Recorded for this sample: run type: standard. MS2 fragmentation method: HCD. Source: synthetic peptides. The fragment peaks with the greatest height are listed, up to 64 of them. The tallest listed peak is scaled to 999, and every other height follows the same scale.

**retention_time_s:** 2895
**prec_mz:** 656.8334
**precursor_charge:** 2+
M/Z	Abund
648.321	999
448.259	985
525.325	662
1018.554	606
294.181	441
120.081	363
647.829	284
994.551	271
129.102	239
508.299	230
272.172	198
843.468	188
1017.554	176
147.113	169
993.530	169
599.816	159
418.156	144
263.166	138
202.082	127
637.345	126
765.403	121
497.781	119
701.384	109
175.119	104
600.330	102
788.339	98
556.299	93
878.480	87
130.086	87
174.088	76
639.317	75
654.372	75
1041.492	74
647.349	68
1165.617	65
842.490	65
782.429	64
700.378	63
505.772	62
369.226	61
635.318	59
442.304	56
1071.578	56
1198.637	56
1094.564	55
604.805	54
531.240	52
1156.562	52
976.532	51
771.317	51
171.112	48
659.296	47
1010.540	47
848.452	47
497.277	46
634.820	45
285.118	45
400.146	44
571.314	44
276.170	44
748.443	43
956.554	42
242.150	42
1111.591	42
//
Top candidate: NSTDLQEPRPR 99%
Molecular formula: C53H89N19O20
Monoisotopic mass: 1311.6531 Da
Error: -0.7 ppm
Cleavages seen: 9 of 10
Residues the ladder does not order: P8-R9
Annotation: 174.088: a_2; 175.119: y_1; 202.082: b_2; 242.150: int(LQ); 272.172: y_2; 285.118: b_3-18; 400.146: b_4-18; 418.156: b_4; 448.259: y_7^2+; 505.772: y_8^2+; 508.299: y_4-17; 525.325: y_4; 531.240: b_5; 556.299: y_9^2+; 599.816: y_10^2+; 637.345: y_5-17; 647.829: p-18^2+; 648.321: p-17^2+; 654.372: y_5; 659.296: b_6; 765.403: y_6-17; 771.317: b_7-17; 782.429: y_6; 788.339: b_7; 878.480: y_7-17; 1010.540: y_8; 1041.492: b_9; 1094.564: y_9-17; 1111.591: y_9